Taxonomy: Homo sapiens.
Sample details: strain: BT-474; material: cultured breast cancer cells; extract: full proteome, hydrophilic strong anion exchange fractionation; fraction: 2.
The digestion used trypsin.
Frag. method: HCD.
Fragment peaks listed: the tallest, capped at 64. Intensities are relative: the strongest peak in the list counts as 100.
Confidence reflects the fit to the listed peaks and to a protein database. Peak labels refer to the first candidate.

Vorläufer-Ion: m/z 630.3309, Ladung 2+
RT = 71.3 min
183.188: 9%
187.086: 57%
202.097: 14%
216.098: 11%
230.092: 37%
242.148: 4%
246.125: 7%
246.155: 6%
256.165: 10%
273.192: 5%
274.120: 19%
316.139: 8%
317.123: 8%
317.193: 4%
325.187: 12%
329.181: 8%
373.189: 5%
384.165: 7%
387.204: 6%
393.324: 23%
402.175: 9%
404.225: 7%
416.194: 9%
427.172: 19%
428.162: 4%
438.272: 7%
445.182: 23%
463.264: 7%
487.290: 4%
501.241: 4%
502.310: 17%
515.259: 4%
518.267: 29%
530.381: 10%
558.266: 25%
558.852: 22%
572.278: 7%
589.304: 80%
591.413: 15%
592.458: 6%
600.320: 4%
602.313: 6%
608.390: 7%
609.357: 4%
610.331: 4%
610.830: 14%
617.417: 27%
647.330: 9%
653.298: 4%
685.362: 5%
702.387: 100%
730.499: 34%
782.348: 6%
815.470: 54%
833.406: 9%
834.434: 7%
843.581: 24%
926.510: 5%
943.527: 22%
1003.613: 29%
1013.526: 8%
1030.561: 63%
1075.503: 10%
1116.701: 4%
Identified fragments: y2 +AR = 246.155, y3 +A = 317.193, y4 +S = 404.225, y5 +N = 518.267, y6 +A = 589.304, y7 +L = 702.387, y8 +L = 815.470, y9 +Q = 943.527, y10 +S = 1030.561, b1 +(carb)-W = 230.092, b2 +S = 317.123, b3 +Q = 445.182, b4 +L = 558.266, y5-NH3 = 501.241, y6-NH3 = 572.278, y7-NH3 = 685.362, y9-NH3 = 926.510, y9-H2O++ = 463.264, y10-NH3 = 1013.526, b3-H2O = 427.172, a1 = 202.097, int. SQ = 216.098, int. QL = 242.148, int. SQL = 329.181
Suggested sequence: (carb)-WSQLLANSAAR
Chance of being right: 99%
Next best: none
Formula: C54H86N18O17
Precursor error: +4.3 ppm
Organism: Homo sapiens
Measured neutral mass: 1258.647 Da
Order not fixed by the main ion series: A10-R11